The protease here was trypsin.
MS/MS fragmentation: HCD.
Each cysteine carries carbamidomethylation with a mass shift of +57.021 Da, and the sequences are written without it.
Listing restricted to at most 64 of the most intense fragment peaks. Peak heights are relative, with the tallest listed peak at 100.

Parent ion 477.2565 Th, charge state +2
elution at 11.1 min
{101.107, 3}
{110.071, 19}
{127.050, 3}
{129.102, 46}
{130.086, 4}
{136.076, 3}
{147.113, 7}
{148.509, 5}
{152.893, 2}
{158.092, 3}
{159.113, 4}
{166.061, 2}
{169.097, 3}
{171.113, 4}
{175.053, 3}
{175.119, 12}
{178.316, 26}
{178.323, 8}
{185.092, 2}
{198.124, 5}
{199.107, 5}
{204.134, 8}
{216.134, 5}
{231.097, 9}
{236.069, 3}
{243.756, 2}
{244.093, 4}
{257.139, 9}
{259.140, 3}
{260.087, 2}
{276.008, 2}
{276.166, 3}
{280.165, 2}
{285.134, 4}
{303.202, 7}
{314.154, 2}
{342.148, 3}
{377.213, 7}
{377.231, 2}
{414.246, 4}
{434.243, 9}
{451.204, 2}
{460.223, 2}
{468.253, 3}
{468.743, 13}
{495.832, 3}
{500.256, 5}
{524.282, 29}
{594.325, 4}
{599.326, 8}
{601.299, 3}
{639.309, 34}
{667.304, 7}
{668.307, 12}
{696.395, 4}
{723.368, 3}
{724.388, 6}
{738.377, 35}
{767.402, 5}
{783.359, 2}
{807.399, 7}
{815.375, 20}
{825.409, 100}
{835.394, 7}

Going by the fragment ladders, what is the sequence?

The neutral mass is 952.498 Da for the 2+ precursor at m/z 477.2565.

y ions in order from the C-terminus, measured from water plus a proton (19.018):
y1 175.119: +156.101 = R
y2 276.166: +101.047 = T
y3 377.213: +101.047 = T
y4 524.282: +147.069 = F
y5 639.309: +115.027 = D
y6 738.377: +99.068 = V
y7 825.409: +87.032 = S
Going from the last y ion to the whole peptide (MH+): 128.10 = K

The matched peptide is KSVDFTTR, calculated mass 952.498 Da.

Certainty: 99%
Marked peaks:
m/z 825.409: y7
m/z 738.377: y6
m/z 639.309: y5
m/z 524.282: y4
m/z 468.743: precursor-NH3^2
m/z 175.119: y1
m/z 807.399: y7-H2O
m/z 377.213: y3
m/z 199.107: b2-NH3
m/z 198.124: b2-H2O
m/z 216.134: b2
m/z 101.107: a1
m/z 276.166: y2
m/z 259.140: y2-NH3
m/z 468.253: precursor-H2O^2
m/z 158.092: y1-NH3